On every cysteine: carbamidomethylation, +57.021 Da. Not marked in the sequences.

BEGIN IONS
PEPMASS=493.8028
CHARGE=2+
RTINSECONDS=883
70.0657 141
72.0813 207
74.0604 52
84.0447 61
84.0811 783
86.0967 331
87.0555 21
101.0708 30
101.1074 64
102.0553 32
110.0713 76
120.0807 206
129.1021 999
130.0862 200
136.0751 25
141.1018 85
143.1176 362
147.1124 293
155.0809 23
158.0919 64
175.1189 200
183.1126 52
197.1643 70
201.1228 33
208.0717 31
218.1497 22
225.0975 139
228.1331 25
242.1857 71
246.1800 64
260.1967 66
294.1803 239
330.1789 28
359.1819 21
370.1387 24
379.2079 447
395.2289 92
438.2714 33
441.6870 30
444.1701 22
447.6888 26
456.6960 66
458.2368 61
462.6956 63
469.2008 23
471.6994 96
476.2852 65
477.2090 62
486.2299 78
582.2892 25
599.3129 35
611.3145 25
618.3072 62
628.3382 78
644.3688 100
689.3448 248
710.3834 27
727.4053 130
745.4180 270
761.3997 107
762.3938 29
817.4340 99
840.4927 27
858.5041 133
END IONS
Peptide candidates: {"KLTGGGNVIK": "almost certain"}
Share of listed intensity explained: 53% | Backbone bonds with an ion: 7 of 9 | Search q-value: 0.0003 | Protein match: SLC8A (MEDL_14092, A0A8S3QRW6) | Species: Mytilus edulis | Order taken from the database: G5-N7
Ions assigned: y1-H2O = 129.10, imm K-NH3 = 84.08, imm L/I = 86.10, y1 = 147.11, y8 = 745.42, y6++ = 294.18, imm V = 72.08, y1-NH3 = 130.09, y9 = 858.50, b8 = 727.41, y7 = 644.37, b7 = 628.34, b2 = 242.19, y2 = 260.20, a1 = 101.11, imm T = 74.06, b9 = 840.49, b8-NH3 = 710.38, b7-NH3 = 611.31, imm N = 87.06

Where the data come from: Species sampled: Mytilus edulis. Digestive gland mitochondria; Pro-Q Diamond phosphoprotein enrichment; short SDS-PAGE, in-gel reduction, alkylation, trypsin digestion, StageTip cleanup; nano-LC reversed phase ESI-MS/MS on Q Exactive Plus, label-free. Recorded for this sample: material: digestive gland mitochondria; extract: phosphoprotein enrichment; treatment: hypoxia-reoxygenation (10 min anoxia, 15 min reoxygenation). Protease for the digest: trypsin.